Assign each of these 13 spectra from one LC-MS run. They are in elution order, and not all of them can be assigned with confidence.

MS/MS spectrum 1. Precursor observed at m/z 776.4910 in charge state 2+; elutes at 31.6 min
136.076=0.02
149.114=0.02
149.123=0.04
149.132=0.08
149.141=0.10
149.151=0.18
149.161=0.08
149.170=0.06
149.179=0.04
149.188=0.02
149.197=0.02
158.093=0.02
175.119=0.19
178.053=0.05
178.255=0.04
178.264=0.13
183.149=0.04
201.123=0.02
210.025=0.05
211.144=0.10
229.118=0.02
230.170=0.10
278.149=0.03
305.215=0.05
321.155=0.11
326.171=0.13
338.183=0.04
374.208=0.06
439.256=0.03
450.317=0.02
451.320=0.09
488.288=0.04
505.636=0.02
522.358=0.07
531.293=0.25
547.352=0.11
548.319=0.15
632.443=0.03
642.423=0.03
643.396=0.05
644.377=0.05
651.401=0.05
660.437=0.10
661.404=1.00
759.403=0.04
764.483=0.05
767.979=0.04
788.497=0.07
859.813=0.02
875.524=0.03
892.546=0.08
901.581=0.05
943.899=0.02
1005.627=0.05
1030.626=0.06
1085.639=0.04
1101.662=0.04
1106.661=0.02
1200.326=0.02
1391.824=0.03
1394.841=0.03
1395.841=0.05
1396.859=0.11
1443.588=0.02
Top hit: NK[+304.2071]IQLEAK[+304.2071]
Posterior probability: 0.99
Mass error: +2.1 ppm
Order taken from the database: N1-K2
Peak identities:
mz,ion
305.22,intact tag
451.32,y(1)
522.36,y(2)
547.35,b(2)
632.44,a(3)
642.42,b(3)-H2O
651.40,y(3)
660.44,b(3)
764.48,y(4)
767.98,precursor-NH3^2
788.50,b(4)
875.52,y(5)-NH3
892.55,y(5)
901.58,b(5)
1005.63,y(6)
1030.63,b(6)
1101.66,b(7)

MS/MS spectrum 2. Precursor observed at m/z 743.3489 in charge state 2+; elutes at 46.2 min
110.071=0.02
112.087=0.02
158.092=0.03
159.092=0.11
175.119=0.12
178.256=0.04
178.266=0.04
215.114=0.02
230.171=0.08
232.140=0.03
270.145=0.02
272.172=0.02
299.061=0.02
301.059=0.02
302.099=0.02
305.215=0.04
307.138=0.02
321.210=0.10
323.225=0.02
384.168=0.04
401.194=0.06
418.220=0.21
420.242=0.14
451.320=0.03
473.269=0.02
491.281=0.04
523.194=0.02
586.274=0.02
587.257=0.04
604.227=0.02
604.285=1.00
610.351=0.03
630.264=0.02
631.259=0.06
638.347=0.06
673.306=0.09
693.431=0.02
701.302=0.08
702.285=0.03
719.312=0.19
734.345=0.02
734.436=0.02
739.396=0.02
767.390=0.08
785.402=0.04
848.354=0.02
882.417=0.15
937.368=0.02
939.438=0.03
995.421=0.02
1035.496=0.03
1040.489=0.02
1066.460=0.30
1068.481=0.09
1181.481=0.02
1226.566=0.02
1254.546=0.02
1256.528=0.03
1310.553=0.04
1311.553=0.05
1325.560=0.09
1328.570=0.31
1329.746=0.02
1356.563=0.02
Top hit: [+304.2071]-DAFEN[+0.9840]GEWGR
Posterior probability: 0.99
Mass error: -1.6 ppm
Protein: Mitochondrial 10-formyltetrahydrofolate dehydrogenase (Aldh1l2, Q8K009)
Location: 491-500
Taxon: Mus musculus
Order taken from the database: none
Peak identities:
mz,ion
112.09,R-NH3 immonium
158.09,y(1)-NH3
159.09,W immonium
175.12,y(1)
215.11,y(2)-NH3
232.14,y(2)
302.10,internal-EN[+0.9840]G
305.22,intact tag
401.19,y(3)-NH3
418.22,y(3)
420.24,b(1)
473.27,b(2)-H2O
491.28,b(2)
586.27,y(5)-H2O
587.26,y(5)-NH3
604.29,y(5)
610.35,a(3)
638.35,b(3)
701.30,y(6)-H2O
702.29,y(6)-NH3
719.31,y(6)
734.35,precursor-H2O^2
739.40,a(4)
767.39,b(4)
848.35,y(7)
882.42,b(5)
939.44,b(6)
995.42,y(8)
1040.49,a(7)
1066.46,y(9)
1068.48,b(7)

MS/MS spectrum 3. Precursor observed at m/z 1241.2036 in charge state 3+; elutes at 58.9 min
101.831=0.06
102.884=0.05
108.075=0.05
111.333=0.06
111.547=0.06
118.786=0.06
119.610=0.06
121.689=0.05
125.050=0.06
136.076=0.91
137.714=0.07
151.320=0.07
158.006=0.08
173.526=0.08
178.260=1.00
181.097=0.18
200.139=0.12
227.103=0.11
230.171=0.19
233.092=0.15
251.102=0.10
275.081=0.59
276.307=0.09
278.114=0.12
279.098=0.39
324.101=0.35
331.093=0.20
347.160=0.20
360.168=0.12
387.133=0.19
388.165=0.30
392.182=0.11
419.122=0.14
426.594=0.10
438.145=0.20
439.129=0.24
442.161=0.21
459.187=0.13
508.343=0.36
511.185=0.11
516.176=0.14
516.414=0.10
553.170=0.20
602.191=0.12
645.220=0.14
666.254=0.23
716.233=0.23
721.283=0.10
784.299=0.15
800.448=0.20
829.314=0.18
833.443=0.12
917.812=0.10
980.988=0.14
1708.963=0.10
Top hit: YDYC[+57.0215]NIPEC[+57.0215]EEEC[+57.0215]MYC[+57.0215]SGEK[+304.2071]YEGK[+304.2071]
Posterior probability: 0.90
Mass error: +5.5 ppm
Protein: Plasminogen (Plg, P20918)
Location: 173-196
Taxon: Mus musculus
Order taken from the database: Y1-D2, P7-Y15, C16-K20, Y21-E22, G23-K24
Peak identities:
mz,ion
136.08,Y immonium
251.10,a(2)
279.10,b(2)
387.13,internal-PEC[+57.0215]
388.17,internal-C[+57.0215]NI
419.12,internal-EC[+57.0215]E
438.15,internal-YC[+57.0215]N
439.13,internal-DYC[+57.0215]
442.16,b(3)
508.34,y(2)
516.18,internal-PEC[+57.0215]E
553.17,internal-DYC[+57.0215]N
602.19,b(4)
645.22,internal-PEC[+57.0215]EE
716.23,b(5)
800.45,y(4)
829.31,b(6)
833.44,y(9)^2

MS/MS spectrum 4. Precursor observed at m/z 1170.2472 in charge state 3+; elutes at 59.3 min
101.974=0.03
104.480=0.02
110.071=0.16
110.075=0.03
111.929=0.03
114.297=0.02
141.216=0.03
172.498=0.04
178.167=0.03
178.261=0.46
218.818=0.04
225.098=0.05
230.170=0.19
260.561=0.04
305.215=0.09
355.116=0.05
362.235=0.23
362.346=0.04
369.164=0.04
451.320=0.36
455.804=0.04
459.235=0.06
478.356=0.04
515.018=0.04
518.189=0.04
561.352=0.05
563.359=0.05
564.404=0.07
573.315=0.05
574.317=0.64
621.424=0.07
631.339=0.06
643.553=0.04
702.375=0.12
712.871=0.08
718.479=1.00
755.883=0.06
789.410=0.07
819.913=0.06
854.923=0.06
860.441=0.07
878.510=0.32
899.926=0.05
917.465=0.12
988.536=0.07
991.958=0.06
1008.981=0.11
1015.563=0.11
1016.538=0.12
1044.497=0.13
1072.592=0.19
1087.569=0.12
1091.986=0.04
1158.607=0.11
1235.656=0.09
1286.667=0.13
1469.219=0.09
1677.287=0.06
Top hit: [+304.2071]-GPN[+0.9840]GASAGVAAQHSQC[+57.0215]FAAWYGHC[+57.0215]PGLK[+304.2071]
Posterior probability: 0.98
Mass error: +3.9 ppm
Protein: Pyruvate dehydrogenase E1 component subunit beta, mitochondrial (Pdhb, Q9D051)
Location: 146-173
Taxon: Mus musculus
Order taken from the database: P2-N3, H13-S14, F17-A18
Peak identities:
mz,ion
110.07,H immonium
225.10,internal-HS
305.22,intact tag
355.12,internal-GHC[+57.0215]
362.24,b(1)
451.32,y(1)
564.40,y(2)
574.32,b(3)
621.42,y(3)
631.34,b(4)
702.38,b(5)
718.48,y(4)
755.88,b(14)^2
789.41,b(6)
819.91,b(15)^2
860.44,b(7)
878.51,y(5)
899.93,b(16)^2
917.47,b(8)
988.54,a(9)
1008.98,b(18)^2
1015.56,y(6)
1016.54,b(9)
1044.50,b(19)^2
1072.59,y(7)
1087.57,b(10)
1158.61,b(11)
1235.66,y(8)
1286.67,b(12)

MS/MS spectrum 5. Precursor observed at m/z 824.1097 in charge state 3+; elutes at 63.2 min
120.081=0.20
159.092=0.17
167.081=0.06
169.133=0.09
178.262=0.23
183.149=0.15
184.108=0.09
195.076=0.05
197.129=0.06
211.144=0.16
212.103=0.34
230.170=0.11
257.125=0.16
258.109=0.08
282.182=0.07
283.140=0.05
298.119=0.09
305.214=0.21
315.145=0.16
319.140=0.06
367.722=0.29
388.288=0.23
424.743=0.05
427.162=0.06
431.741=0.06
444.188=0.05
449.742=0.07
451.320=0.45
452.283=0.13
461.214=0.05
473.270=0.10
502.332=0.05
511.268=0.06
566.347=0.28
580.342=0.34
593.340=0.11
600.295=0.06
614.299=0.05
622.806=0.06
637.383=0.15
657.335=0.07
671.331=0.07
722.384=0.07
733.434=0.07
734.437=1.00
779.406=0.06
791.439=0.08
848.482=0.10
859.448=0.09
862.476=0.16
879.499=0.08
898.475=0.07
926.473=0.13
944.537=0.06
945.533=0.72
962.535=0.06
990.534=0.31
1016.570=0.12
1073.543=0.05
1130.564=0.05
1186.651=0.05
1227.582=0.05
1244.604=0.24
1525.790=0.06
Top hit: C[+57.0215]K[+304.2071]EGFFGNPLAPNPADK[+304.2071]
Posterior probability: 0.99
Mass error: +4.1 ppm
Protein: Laminin subunit gamma-1 (Lamc1, P02468)
Location: 862-878
Taxon: Mus musculus
Order taken from the database: C1-K2
Peak identities:
mz,ion
120.08,F immonium
183.15,internal-PL-CO
184.11,internal-NP-CO
211.14,internal-PL
212.10,internal-NP
282.18,internal-PLA
283.14,internal-APN
305.21,intact tag
319.14,internal-FGN
367.72,y(4)^2
424.74,y(5)^2
451.32,y(1)
473.27,y(6)^2
566.35,y(2)
593.34,b(2)
614.30,b(8)-NH3^2
622.81,b(8)^2
637.38,y(3)
671.33,b(9)^2
722.38,b(3)
734.44,y(4)
779.41,b(4)
848.48,y(5)
898.48,a(5)
926.47,b(5)
945.53,y(6)
1016.57,y(7)
1073.54,b(6)
1130.56,b(7)
1227.58,b(8)-NH3
1244.60,b(8)
1525.79,b(11)

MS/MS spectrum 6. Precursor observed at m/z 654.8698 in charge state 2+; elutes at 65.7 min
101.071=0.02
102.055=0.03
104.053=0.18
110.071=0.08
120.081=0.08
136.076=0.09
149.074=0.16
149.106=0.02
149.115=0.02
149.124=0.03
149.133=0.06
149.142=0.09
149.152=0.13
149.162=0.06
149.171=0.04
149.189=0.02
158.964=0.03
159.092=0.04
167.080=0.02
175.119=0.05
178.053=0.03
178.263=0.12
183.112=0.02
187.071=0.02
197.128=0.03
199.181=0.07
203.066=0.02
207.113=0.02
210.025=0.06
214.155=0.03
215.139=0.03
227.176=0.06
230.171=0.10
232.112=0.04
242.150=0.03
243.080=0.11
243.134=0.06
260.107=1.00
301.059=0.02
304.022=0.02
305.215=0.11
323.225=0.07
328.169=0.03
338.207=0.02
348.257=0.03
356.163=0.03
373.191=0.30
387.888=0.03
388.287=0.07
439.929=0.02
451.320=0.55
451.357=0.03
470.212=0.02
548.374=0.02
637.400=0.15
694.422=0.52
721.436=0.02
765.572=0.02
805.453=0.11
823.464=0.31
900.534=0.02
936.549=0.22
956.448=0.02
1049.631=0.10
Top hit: MQILEGWK[+304.2071]
Posterior probability: 0.99
Mass error: +1.4 ppm
Protein: NAD(P)H dehydrogenase [quinone] 1 (Nqo1, Q64669)
Location: 202-209
Taxon: Mus musculus
Order taken from the database: M1-Q2
Peak identities:
mz,ion
101.07,Q immonium
102.06,E immonium
104.05,M immonium
159.09,W immonium
187.07,internal-EG
199.18,internal-IL-CO
214.16,internal-QI-CO
215.14,internal-LE-CO
227.18,internal-IL
232.11,a(2)
242.15,internal-QI
243.08,b(2)-NH3
243.13,internal-LE
260.11,b(2)
305.22,intact tag
356.16,b(3)-NH3
373.19,b(3)
451.32,y(1)
637.40,y(2)
694.42,y(3)
805.45,y(4)-H2O
823.46,y(4)
936.55,y(5)
1049.63,y(6)

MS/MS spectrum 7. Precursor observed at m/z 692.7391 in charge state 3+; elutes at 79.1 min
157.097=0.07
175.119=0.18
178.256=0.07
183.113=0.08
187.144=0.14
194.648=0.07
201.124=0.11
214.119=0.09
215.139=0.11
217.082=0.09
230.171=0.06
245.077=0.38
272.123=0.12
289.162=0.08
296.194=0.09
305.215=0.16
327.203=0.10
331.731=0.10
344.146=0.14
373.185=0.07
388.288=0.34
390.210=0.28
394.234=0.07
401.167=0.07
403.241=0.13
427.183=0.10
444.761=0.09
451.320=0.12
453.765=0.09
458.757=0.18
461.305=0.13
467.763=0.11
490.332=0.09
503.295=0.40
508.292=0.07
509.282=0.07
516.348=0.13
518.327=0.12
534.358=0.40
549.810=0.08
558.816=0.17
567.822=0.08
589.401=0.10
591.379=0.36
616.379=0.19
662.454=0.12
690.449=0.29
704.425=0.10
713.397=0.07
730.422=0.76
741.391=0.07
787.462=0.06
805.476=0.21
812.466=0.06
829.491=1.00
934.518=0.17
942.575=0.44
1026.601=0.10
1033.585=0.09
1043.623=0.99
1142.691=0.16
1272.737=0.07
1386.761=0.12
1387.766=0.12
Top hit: TK[+304.2071]GVDEVTIVNILTNR
Posterior probability: 0.98
Mass error: +2.1 ppm
Protein: Annexin A2 (Anxa2, P07356)
Location: 48-63
Taxon: Mus musculus
Order taken from the database: T1-K2
Peak identities:
mz,ion
157.10,internal-GV
175.12,y(1)
183.11,internal-VT-H2O
187.14,internal-TI-CO
201.12,internal-VT
214.12,internal-VN
215.14,internal-TI
217.08,internal-DE-CO
245.08,internal-DE
272.12,internal-GVD
289.16,y(2)
296.19,b(3)^2
305.22,intact tag
327.20,internal-IVN
344.15,internal-VDE
373.19,y(3)-NH3
390.21,y(3)
394.23,b(5)-H2O^2
401.17,internal-GVDE
403.24,b(5)^2
458.76,b(6)-H2O^2
467.76,b(6)^2
490.33,internal-K[+304.2071]G
503.30,y(4)
508.29,b(7)-H2O^2
516.35,b(2)-H2O
534.36,b(2)
558.82,b(8)-H2O^2
567.82,b(8)^2
589.40,internal-K[+304.2071]GV
591.38,b(3)
616.38,y(5)
662.45,a(4)
690.45,b(4)
704.43,internal-K[+304.2071]GVD
713.40,y(6)-NH3
730.42,y(6)
787.46,b(12)^2
805.48,b(5)
812.47,y(7)-NH3
829.49,y(7)
934.52,b(6)
942.58,y(8)
1026.60,y(9)-NH3
1033.59,b(7)
1043.62,y(9)
1142.69,y(10)
1386.76,y(12)
1387.77,y(12) isotope

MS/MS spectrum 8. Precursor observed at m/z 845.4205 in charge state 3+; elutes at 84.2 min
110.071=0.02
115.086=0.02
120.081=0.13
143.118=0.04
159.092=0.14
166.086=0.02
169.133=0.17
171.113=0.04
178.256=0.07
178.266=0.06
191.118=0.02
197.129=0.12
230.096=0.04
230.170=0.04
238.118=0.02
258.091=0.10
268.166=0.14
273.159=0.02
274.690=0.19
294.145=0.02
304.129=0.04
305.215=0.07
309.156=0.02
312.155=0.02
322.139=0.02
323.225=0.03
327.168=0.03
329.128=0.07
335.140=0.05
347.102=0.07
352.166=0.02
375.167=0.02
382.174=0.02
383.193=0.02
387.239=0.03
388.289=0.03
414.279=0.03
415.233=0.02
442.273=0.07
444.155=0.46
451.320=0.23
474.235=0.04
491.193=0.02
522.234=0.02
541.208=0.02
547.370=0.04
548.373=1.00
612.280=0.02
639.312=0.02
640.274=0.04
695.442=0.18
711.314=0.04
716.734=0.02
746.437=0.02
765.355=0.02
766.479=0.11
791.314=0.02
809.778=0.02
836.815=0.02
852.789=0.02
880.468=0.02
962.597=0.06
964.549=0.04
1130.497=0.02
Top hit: AVSSFFSGSC[+57.0215]VPC[+57.0215]ADPVAFPK[+304.2071]
Posterior probability: 0.90
Mass error: +3.6 ppm
Order taken from the database: A1-V2, S3-F6, S7-D15, P16-V17
Peak identities:
mz,ion
120.08,F immonium
143.12,a(2)
169.13,internal-VP-CO
171.11,b(2)
197.13,internal-VP
230.10,internal-PC[+57.0215]-CO
258.09,internal-PC[+57.0215]
268.17,internal-PVA
274.69,y(2)^2
304.13,internal-SSF-H2O
305.22,intact tag
312.16,internal-DPV
322.14,internal-SSF
327.17,b(4)-H2O
329.13,internal-PC[+57.0215]A
347.10,internal-C[+57.0215]AD
382.17,internal-SFF
383.19,internal-ADPV
415.23,internal-PVAF
444.16,internal-PC[+57.0215]AD
451.32,y(1)
474.24,b(5)-H2O
541.21,internal-PC[+57.0215]ADP
548.37,y(2)
639.31,b(6)
640.27,internal-PC[+57.0215]ADPV
695.44,y(3)
765.36,b(8)-H2O
766.48,y(4)
962.60,y(6)

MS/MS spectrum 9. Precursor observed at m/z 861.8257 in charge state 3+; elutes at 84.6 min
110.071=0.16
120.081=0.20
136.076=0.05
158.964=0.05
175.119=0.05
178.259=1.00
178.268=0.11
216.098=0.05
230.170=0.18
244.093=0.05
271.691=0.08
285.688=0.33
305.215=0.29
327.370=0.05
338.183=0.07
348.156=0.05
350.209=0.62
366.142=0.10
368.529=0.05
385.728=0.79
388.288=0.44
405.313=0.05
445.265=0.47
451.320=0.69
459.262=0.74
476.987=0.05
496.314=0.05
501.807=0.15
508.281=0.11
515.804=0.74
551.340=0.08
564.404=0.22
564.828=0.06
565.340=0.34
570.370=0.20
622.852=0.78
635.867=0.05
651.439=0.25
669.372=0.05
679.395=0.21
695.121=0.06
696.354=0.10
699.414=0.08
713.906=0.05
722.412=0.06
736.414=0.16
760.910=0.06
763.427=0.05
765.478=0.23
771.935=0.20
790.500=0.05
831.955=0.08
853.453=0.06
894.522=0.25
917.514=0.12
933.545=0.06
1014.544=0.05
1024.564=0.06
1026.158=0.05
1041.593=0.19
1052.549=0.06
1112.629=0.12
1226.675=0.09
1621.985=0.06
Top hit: [+304.2071]-KHEAFLVDLNAFENSIK[+304.2071]
Posterior probability: 0.90
Mass error: +7.7 ppm
Protein: Spectrin alpha chain, erythrocytic 1 (Spta1, P08032)
Location: 938-954
Taxon: Mus musculus
Order taken from the database: K1-H2
Peak identities:
mz,ion
110.07,H immonium
120.08,F immonium
216.10,internal-EN-CO
244.09,internal-EN
285.69,b(2)^2
305.22,intact tag
348.16,internal-EAF
350.21,b(3)^2
385.73,b(4)^2
405.31,a(1)
451.32,y(1)
459.26,b(5)^2
515.80,b(6)^2
564.40,y(2)
565.34,b(7)^2
570.37,b(2)
622.85,b(8)^2
651.44,y(3)
679.40,b(9)^2
699.41,b(3)
736.41,b(10)^2
763.43,b(11)-NH3^2
765.48,y(4)
771.94,b(11)^2
894.52,y(5)
917.51,b(5)
1024.56,y(6)-NH3
1041.59,y(6)
1112.63,y(7)
1226.68,y(8)

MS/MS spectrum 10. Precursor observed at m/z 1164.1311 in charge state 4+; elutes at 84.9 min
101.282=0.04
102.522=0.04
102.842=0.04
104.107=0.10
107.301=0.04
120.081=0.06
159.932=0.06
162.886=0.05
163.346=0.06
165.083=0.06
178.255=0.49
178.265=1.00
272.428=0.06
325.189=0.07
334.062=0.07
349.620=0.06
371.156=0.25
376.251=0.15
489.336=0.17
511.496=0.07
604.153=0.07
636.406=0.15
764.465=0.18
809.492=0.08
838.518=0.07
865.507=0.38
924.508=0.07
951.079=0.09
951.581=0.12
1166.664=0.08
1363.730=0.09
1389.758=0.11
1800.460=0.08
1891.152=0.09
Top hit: [+304.2071]-ALFQTPSADVEEANVSETGASVENGDK[+304.2071]TFISQLK[+304.2071]R via the M+2 peak
Posterior probability: 0.40
Other contenders: [+304.2071]-ALFQTPSADVEEANVSETGASVEN[+0.9840]GDK[+304.2071]TFISQLK[+304.2071]R via the M+1 peak [0.15]
Either deamidation, or the instrument picked a heavier isotope.
Peak identities (first sequence):
mz,ion
120.08,F immonium
371.16,internal-PSAD
376.25,b(1)
489.34,b(2)
636.41,b(3)
764.47,b(4)
865.51,b(5)
951.08,y(11)^2
951.58,y(11)^2 isotope

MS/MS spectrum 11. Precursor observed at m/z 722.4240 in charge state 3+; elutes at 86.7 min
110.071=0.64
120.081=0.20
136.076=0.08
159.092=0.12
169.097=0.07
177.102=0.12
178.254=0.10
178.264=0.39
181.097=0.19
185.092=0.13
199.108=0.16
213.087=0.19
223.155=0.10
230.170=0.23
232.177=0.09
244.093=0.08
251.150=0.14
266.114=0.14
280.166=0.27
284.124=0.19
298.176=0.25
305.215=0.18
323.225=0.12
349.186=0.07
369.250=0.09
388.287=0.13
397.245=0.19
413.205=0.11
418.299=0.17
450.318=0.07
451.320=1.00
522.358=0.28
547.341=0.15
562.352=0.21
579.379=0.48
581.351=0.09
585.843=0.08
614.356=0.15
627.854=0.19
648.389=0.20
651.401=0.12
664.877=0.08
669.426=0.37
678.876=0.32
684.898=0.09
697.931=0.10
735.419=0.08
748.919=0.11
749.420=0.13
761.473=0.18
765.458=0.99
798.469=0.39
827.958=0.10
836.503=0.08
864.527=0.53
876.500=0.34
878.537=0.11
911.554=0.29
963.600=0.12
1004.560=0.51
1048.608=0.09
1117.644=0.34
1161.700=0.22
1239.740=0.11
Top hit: [+304.2071]-LETIDQLHLEFAK[+304.2071]
Posterior probability: 0.99
Mass error: +5.2 ppm
Protein: Alpha-actinin-2 (Actn2, Q9JI91)
Location: 511-523
Taxon: Mus musculus
Order taken from the database: none
Peak identities:
mz,ion
110.07,H immonium
120.08,F immonium
223.16,internal-LH-CO
244.09,internal-DQ
251.15,internal-LH
305.22,intact tag
418.30,b(1)
451.32,y(1)
522.36,y(2)
547.34,b(2)
581.35,y(7)^2
627.85,b(8)^2
648.39,b(3)
669.43,y(3)
748.92,b(10)^2
749.42,b(10)^2 isotope
761.47,b(4)
798.47,y(4)
876.50,b(5)
911.55,y(5)
1004.56,b(6)
1048.61,y(6)
1117.64,b(7)
1161.70,y(7)

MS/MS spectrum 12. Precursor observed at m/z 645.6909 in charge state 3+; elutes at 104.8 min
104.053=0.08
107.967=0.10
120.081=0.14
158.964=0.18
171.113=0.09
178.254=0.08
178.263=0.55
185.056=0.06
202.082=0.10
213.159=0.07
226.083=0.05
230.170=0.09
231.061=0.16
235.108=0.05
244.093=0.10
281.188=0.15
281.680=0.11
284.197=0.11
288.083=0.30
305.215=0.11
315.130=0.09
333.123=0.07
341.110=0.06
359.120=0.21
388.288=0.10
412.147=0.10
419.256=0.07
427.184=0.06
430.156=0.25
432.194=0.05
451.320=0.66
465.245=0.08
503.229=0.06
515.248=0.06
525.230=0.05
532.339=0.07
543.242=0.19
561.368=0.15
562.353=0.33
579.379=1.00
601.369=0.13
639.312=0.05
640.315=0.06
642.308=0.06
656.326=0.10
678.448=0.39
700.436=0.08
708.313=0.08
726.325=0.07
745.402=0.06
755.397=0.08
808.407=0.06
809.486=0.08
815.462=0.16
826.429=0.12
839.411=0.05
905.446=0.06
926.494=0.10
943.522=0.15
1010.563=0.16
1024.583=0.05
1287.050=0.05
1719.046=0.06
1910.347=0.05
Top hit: DDGAAILVAVSNMVQK[+304.2071]
Posterior probability: 0.99
Mass error: +2.1 ppm
Protein: NADH-ubiquinone oxidoreductase 75 kDa subunit, mitochondrial (Ndufs1, Q91VD9)
Location: 484-499
Taxon: Mus musculus
Order taken from the database: S11-N12
Peak identities:
mz,ion
104.05,M immonium
171.11,internal-VA
202.08,internal-SN
213.16,internal-LV
231.06,b(2)
244.09,internal-DGA
281.68,y(2)-NH3^2
284.20,internal-LVA
288.08,b(3)
305.22,intact tag
315.13,internal-DGAA
333.12,internal-SNM
341.11,b(4)-H2O
359.12,b(4)
412.15,b(5)-H2O
430.16,b(5)
432.19,internal-VSNM
451.32,y(1)
515.25,a(6)
525.23,b(6)-H2O
543.24,b(6)
561.37,y(2)-H2O
562.35,y(2)-NH3
579.38,y(2)
656.33,b(7)
678.45,y(3)
755.40,b(8)
809.49,y(4)
826.43,b(9)
1010.56,y(6)

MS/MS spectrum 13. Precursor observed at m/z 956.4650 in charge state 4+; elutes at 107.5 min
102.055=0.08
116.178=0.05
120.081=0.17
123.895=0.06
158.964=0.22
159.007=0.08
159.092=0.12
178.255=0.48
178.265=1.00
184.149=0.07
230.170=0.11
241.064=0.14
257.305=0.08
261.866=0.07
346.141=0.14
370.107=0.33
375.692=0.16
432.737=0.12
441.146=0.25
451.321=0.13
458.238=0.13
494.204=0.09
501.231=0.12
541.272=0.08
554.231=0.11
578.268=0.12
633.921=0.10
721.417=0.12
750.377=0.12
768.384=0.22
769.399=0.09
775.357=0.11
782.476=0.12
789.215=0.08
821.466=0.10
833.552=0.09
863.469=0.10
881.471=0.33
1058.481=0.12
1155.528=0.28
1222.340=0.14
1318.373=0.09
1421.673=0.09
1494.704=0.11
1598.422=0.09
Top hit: [+304.2071]-DFNSIFSEM[+15.9949]GAWTLPSHSPELPGPESETPGER via the M+1 peak
Posterior probability: 0.55
Other contenders: [+304.2071]-DFNSIFSEMGAW[+15.9949]TLPSHSPELPGPESETPGER via the M+1 peak [0.20]; [+304.2071]-DFNSIFSEMGAWTLPSH[+15.9949]SPELPGPESETPGER via the M+1 peak [0.10]
The fragments leave the site open.
Protein: HCLS1-associated protein X-1 (Hax1, O35387)
Location: 88-119
Taxon: Mus musculus
Peak identities (first sequence):
mz,ion
102.06,E immonium
120.08,F immonium
159.09,W immonium
458.24,y(4)
501.23,y(9)^2
541.27,y(5)-H2O
578.27,y(11)^2
750.38,b(4)-H2O
768.38,b(4)
775.36,y(7)
863.47,b(5)-H2O
881.47,b(5)
1058.48,y(10)
1155.53,y(11)
1494.70,y(14)

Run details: The sample originates from Mus musculus. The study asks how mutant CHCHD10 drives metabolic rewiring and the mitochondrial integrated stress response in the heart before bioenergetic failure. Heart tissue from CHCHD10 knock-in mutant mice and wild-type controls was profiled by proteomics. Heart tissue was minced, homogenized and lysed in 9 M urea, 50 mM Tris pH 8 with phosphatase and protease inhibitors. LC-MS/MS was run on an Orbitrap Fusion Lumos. Sample details: material: heart. Proteins were digested with trypsin. Acquisition details: instrument Orbitrap Fusion Lumos, fragmentation HCD.